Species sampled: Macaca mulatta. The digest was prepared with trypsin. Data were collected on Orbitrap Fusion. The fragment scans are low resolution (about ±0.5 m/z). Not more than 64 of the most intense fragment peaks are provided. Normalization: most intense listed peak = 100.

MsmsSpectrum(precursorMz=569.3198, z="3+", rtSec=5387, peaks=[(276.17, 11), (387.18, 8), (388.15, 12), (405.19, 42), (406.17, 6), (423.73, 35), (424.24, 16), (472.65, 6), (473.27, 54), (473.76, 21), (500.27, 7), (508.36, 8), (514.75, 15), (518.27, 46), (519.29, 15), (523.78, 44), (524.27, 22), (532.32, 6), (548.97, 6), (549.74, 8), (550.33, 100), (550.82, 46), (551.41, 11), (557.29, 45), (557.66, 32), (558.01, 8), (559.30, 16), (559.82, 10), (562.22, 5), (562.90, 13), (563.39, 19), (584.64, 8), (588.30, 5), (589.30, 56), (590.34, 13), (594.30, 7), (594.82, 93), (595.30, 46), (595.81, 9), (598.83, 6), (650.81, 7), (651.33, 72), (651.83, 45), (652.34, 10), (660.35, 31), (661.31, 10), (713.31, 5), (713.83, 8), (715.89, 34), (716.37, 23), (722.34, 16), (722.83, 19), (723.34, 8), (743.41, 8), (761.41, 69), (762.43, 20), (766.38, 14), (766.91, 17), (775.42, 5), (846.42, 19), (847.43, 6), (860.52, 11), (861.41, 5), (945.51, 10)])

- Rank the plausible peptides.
  [TMTpro]-NIDQAVTAALETR
Estimated probability: 99%

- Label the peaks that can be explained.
  276.17	y2
387.18	y3-18
388.15	y3-17 or b4^2+
405.19	y3
406.17	y3 isotope
473.27	b6^2+
500.27	y4-18
514.75	b7-18^2+
518.27	y4
519.29	y4 isotope
523.78	b7^2+
532.32	b2
550.33	b8-18^2+
559.30	b8^2+
563.39	prec-18^3+
588.30	y11^2+
589.30	y5
590.34	y5 isotope
594.82	b9^2+
651.33	b10^2+
660.35	y6
661.31	y6 isotope
715.89	b11^2+
743.41	y7-18
761.41	y7
762.43	y7 isotope
766.91	b12^2+
775.42	b4
846.42	b5
847.43	b5 isotope
860.52	y8
861.41	y8 isotope
945.51	b6

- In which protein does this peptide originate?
  Glutathione hydrolase (GGT1, F7HKK7), residues 518 to 530; the same sequence is also encoded elsewhere (other genes: 1).

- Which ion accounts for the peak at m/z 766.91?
  The peak at m/z 766.91 comes from b12^2+, that is, the first 12 residues (NIDQAVTAALET), charge 2+.